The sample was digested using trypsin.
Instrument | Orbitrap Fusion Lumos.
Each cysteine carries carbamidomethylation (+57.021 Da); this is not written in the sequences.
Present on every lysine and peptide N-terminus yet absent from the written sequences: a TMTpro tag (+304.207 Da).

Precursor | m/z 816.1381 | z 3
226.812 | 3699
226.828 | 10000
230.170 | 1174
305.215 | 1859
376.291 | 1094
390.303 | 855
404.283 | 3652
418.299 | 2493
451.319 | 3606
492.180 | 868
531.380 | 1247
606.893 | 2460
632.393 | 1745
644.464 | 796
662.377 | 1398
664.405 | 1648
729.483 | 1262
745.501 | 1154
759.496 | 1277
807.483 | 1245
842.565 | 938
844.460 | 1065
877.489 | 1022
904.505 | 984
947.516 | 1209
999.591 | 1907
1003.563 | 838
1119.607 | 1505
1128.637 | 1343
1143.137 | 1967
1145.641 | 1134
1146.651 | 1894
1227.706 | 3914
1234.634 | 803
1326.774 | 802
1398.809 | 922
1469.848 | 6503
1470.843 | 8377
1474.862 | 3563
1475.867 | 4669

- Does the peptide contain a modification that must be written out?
  Yes. To be listed: deamidation on N8.

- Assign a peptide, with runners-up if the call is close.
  {"ILLDNMDN(deam)DTLKK": 0.99}

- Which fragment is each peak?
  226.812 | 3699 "?"
226.828 | 10000 "?"
230.170 | 1174 "?"
305.215 | 1859 "whole tag"
376.291 | 1094 "?"
390.303 | 855 "a1"
404.283 | 3652 "?"
418.299 | 2493 "b1"
451.319 | 3606 "y1"
492.180 | 868 "?"
531.380 | 1247 "b2"
606.893 | 2460 "y5++"
632.393 | 1745 "?"
644.464 | 796 "b3"
662.377 | 1398 "?"
664.405 | 1648 "y6++"
729.483 | 1262 "?"
745.501 | 1154 "?"
759.496 | 1277 "b4"
807.483 | 1245 "?"
842.565 | 938 "?"
844.460 | 1065 "y9++"
877.489 | 1022 "?"
904.505 | 984 "?"
947.516 | 1209 "?"
999.591 | 1907 "?"
1003.563 | 838 "?"
1119.607 | 1505 "b7"
1128.637 | 1343 "?"
1143.137 | 1967 "?"
1145.641 | 1134 "?"
1146.651 | 1894 "?"
1227.706 | 3914 "?"
1234.634 | 803 "b8"
1326.774 | 802 "?"
1398.809 | 922 "?"
1469.848 | 6503 "?"
1470.843 | 8377 "?"
1474.862 | 3563 "?"
1475.867 | 4669 "?"

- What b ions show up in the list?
  b1, b2, b3, b4, b7 and b8.